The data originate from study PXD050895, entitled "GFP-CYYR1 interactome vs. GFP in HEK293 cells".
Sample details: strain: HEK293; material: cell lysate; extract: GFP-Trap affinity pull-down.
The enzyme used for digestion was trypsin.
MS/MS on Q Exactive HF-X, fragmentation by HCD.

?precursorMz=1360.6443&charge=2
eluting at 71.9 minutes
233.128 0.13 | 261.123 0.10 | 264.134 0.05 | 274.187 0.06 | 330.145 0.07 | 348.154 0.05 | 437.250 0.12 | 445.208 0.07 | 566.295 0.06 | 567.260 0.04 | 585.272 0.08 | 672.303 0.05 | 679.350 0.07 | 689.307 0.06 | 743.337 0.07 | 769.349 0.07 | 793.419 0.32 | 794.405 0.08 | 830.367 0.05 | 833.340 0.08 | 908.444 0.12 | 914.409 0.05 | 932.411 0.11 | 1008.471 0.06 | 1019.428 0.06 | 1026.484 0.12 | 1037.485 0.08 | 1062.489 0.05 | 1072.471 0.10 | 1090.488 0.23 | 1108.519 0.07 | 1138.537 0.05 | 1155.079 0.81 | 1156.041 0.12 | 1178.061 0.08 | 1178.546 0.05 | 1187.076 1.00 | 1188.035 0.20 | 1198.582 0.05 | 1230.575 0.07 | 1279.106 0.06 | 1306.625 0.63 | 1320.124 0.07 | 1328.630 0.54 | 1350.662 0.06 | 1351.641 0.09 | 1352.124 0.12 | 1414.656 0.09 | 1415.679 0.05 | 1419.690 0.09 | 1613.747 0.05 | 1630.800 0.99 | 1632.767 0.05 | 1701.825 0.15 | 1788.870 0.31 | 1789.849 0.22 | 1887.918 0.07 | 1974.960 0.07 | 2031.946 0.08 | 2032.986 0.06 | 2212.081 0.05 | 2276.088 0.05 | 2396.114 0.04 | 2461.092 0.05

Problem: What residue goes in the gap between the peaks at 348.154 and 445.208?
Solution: Between the peaks lies a gap of 97.054, matching proline (P), for which the residue mass is 97.053.

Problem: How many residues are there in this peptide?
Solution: It contains 25 residues.

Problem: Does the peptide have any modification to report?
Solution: Yes: oxidation on M6.

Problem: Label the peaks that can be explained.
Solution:
274.19  y2
437.25  y3
566.30  y4
793.42  y6
908.44  y7
1037.49  y8
1108.52  y9
1306.63  y11
1419.69  y12
1630.80  y14
1701.83  y15
1788.87  y16
1887.92  y17
1974.96  y18
2276.09  y21
1138.54  y21++
1187.08  y22++
1230.58  y23++
1279.11  y24++
261.12  b2
348.15  b3
445.21  b4
689.31  b6
833.34  b8
932.41  b9
1090.49  b11
1414.66  b14
2212.08  y21-CH4SO
1178.06  y22-H2O++
1178.55  y22-NH3++
1198.58  y23-CH4SO++
330.15  b3-H2O
769.35  b8-CH4SO
914.41  b9-H2O
1026.48  b11-CH4SO
1072.47  b11-H2O
1350.66  b14-CH4SO
233.13  a2
1062.49  a11
1351.64  p-H2O++
1352.12  p-NH3++
585.27  int. PPM(+15.99)GSV

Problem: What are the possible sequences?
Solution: YPSPPM(+15.99)GSVSAPNLPTAEDNLEYVR
How sure: secure